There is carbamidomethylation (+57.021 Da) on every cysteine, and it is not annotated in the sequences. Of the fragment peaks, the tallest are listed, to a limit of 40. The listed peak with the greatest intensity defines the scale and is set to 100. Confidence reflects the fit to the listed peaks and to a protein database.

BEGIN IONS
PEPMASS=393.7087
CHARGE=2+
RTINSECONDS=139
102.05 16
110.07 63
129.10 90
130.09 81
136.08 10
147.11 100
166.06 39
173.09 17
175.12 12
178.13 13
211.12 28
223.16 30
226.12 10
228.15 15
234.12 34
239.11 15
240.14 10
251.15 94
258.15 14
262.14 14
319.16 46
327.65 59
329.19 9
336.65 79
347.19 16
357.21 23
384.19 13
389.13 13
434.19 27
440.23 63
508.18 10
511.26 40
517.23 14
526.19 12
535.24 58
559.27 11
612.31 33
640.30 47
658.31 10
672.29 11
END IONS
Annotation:
| m/z | ion |
|---|---|
| 147.11 | y1 |
| 129.10 | y1-H2O |
| 130.09 | y1-NH3 |
| 440.23 | b4 |
| 640.30 | b6 |
| 511.26 | b5 |
| 612.31 | a6 |
| 211.12 | b2-NH3 |
| 347.19 | y3 |
| 102.05 | E immonium |
| 228.15 | b2 |
| 258.15 | y2-H2O |
| 559.27 | y5 |
Assignment: ARPDAEK
Assignment confidence: 0.95
PTMs: none
Formula: C32H55N11O12
Monoisotopic mass: 785.4032 Da
Precursor error: -0.4 ppm
Precursor neutral mass: 785.403 Da
Residues the ladder does not order: A1-R2, P3-D4

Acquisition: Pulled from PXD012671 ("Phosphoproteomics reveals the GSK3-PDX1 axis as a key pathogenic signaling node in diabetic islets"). The study covers Homo sapiens and Mus musculus. Experimental condition: material: pancreatic islets. The enzyme used for digestion was trypsin. The instrument in this experiment was Q Exactive; ions were fragmented by HCD.